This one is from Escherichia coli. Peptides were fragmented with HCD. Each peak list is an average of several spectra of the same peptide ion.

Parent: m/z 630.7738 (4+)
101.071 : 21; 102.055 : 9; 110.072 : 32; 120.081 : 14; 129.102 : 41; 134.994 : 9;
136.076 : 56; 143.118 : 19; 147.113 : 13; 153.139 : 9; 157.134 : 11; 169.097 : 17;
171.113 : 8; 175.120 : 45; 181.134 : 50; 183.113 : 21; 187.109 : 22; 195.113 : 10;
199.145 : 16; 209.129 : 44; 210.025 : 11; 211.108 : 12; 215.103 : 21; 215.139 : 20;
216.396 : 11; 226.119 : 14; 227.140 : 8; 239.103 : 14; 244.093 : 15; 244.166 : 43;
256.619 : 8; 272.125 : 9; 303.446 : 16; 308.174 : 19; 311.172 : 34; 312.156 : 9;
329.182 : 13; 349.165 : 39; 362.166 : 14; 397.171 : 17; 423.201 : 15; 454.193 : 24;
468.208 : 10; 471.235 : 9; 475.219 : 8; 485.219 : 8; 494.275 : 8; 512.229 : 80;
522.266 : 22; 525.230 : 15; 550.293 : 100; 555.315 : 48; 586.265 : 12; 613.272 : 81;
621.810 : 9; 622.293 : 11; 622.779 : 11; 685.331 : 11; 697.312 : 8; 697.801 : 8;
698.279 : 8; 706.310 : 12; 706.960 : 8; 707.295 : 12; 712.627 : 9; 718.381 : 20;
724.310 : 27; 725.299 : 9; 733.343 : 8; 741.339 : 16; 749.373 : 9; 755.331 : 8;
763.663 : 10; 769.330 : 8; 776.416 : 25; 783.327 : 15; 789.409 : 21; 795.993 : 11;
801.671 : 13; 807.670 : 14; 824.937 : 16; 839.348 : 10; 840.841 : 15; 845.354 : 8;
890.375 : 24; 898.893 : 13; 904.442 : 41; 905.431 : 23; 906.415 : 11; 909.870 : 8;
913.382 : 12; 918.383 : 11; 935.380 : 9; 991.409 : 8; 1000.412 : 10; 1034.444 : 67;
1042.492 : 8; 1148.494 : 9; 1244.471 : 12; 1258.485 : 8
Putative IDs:
1) VDGLHYFSDNKSEDGDQTYM(carb)R | 99%
Matched intensity: 41%
Backbone bonds with an ion: 15 of 20
Residues the ladder does not order: F7-D9, S12-D14, G15-D16
Peak labels:
101.071: Imm-Q
102.055: Imm-E
110.072: Imm-H
120.081: Imm-F
136.076: Imm-Y
175.120: y1
187.109: a2
215.103: b2
256.619: y3++
272.125: b3
308.174: GLH internal
349.165: y2
362.166: y5-H2O++
423.201: DGLH internal
471.235: GLHY internal
494.275: a5
512.229: y3
522.266: b5
613.272: y4
685.331: b6
712.627: y17+++
724.310: y5-NH3
741.339: y5
769.330: y19+++
807.670: y20+++
839.348: y6-NH3
890.375: b16++
909.870: y15-NH3++
913.382: y7
918.383: y15++
991.409: y16-NH3++
1034.444: b9
1148.494: b10
1244.471: y10